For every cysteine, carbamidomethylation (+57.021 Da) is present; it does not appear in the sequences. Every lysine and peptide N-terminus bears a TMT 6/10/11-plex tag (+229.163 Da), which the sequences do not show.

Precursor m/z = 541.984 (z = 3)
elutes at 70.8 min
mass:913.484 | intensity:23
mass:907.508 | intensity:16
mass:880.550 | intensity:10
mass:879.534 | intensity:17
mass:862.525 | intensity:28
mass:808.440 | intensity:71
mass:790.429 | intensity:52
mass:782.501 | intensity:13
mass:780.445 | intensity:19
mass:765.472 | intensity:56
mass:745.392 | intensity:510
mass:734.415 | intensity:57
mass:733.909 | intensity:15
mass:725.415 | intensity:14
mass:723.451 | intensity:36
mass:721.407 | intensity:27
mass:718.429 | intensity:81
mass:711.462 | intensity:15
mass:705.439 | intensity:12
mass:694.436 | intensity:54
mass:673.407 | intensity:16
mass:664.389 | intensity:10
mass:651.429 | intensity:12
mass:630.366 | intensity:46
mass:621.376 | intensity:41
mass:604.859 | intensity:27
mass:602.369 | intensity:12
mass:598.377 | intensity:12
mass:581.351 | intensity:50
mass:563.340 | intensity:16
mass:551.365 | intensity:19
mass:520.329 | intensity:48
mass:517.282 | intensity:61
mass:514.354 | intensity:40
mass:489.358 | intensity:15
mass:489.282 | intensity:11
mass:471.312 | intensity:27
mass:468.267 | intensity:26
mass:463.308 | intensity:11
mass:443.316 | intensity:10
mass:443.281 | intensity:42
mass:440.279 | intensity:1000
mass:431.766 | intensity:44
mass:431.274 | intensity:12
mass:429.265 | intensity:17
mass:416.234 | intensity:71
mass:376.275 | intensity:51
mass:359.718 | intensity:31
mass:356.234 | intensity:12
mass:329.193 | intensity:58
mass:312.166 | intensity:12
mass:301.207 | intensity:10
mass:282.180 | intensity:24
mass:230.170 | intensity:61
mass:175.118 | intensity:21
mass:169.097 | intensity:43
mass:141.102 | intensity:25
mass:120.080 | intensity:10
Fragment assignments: y1 +R = 175.118, y3 +PG = 329.193, y5 +LR = 598.377, y6 +L = 711.462, y6²⁺ = 356.234, y7 +A = 782.501, y8²⁺ +P = 440.279, y11²⁺ +TLD = 604.859, b1 +A = 301.207, b2 +D = 416.234, b3 +T = 517.282, b4 +L = 630.366, b5 +D = 745.392, b7 +PA = 913.484, b12²⁺ = 725.415, y3-NH3 = 312.166, y4-NH3 = 468.267, y5-NH3 = 581.351, y6-NH3 = 694.436, y7-NH3 = 765.472, y8-NH3 = 862.525, y8-NH3²⁺ = 431.766, a3 = 489.282, a4 = 602.369, int(PA-CO) = 141.102, int(PA) = 169.097, int(PAL) = 282.180, int(PALLR) = 551.365, whole tag = 230.170
Call: ADTLDPALLRPGR (99%)
Modifications: only the fixed ones
Theoretical neutral mass: 1622.9307 Da
Share of listed intensity explained: 74%
Bonds covered: 10 of 12
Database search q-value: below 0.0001
Neutral mass: 1622.930 Da
Order taken from the database: L9-R10, P11-G12

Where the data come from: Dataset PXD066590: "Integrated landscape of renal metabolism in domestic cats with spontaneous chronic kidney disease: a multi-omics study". The sample under study is from Felis catus. Recorded for this sample: material: kidney medulla. Peptides were generated by digestion with trypsin. Note that the instrument was Orbitrap Fusion Lumos.